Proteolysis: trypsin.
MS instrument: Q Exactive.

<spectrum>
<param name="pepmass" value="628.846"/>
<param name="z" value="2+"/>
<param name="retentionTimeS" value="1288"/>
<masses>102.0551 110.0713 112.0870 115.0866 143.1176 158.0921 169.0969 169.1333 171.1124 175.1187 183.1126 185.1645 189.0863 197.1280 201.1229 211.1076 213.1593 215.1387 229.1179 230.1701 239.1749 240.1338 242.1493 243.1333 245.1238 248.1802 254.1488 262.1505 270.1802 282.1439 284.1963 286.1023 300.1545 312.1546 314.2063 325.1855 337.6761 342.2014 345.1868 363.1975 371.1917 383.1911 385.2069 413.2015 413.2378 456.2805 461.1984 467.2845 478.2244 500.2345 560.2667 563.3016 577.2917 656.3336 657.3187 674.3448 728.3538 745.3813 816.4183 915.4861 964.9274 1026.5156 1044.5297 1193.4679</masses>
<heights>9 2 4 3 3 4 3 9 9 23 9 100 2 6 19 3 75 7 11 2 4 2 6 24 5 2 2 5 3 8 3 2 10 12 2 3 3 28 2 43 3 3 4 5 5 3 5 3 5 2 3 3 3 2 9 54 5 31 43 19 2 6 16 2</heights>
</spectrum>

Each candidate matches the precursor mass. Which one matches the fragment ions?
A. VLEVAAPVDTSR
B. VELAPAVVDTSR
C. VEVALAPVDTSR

Answer: A

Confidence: 0.99
Peak annotations: 102.06 -> immonium E, 112.09 -> immonium R-17, 143.12 -> int VA-28, 158.09 -> y1-17, 169.10 -> int AP, 169.13 -> int PV-28, 171.11 -> int VA, 175.12 -> y1, 185.16 -> a2, 189.09 -> int TS, 197.13 -> int PV, 201.12 -> int EV-28, 211.11 -> int EV-18, 213.16 -> b2, 215.14 -> int LE-28, 229.12 -> int EV, 240.13 -> int AAP, 242.15 -> int VAA, 243.13 -> int LE, 245.12 -> y2-17, 262.15 -> y2, 282.14 -> int EVA-18, 300.15 -> int EVA, 312.15 -> int PVD, 314.21 -> a3, 337.68 -> y6^2, 342.20 -> b3, 345.19 -> y3-18, 363.20 -> y3, 371.19 -> int EVAA, 383.19 -> int APVD, 413.20 -> int PVDT, 413.24 -> int LEVA, 461.20 -> y4-17, 478.22 -> y4, 500.23 -> int PVDTS, 560.27 -> y5-17, 577.29 -> y5, 656.33 -> y6-18, 657.32 -> y6-17, 674.34 -> y6, 728.35 -> y7-17, 745.38 -> y7, 816.42 -> y8, 915.49 -> y9, 1026.52 -> y10-18, 1044.53 -> y10